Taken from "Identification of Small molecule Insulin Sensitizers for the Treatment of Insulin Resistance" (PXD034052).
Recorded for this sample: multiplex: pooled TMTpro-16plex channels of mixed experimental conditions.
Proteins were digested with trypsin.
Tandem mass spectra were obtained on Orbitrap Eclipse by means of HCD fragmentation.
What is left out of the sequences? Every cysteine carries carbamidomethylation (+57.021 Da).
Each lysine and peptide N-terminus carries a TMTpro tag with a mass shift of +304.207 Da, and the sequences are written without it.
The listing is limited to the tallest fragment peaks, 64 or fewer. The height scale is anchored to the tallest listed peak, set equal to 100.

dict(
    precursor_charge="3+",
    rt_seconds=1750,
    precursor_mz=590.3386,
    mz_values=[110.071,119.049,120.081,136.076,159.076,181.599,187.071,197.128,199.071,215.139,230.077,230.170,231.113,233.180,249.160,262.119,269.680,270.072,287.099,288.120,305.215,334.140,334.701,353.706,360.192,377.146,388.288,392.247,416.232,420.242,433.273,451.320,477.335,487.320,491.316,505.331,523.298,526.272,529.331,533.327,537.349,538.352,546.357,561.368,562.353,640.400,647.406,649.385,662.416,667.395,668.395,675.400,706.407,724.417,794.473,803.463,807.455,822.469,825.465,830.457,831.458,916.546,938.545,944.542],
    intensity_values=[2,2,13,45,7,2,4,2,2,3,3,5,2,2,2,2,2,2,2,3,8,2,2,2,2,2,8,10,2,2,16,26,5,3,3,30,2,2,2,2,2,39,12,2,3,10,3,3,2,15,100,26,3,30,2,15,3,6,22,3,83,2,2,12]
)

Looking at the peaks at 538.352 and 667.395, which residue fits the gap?
The spacing of 129.043 matches glutamate (E), whose residue mass is 129.043.

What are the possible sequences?
1. SIYYITGESK (99%)

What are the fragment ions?
451.320 (y1+); 538.352 (y2+); 269.680 (y2++); 667.395 (y3+); 724.417 (y4+); 825.465 (y5+); 938.545 (y6+); 392.247 (b1+); 505.331 (b2+); 668.395 (b3+); 831.458 (b4+); 944.542 (b5+); 649.385 (y3-H2O+); 706.407 (y4-H2O+); 353.706 (y4-H2O++); 807.455 (y5-H2O+); 487.320 (b2-H2O+); 477.335 (a2+); 640.400 (a3+); 803.463 (a4+); 916.546 (a5+); 159.076 (int TG); 187.071 (int GE); 197.128 (int IT-H2O); 215.139 (int IT); 288.120 (int TGE); 136.076 (imm Y); 305.215 (intact tag)

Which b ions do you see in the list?
b1, b2, b3, b4 and b5.

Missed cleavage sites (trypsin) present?
Missed sites: 0.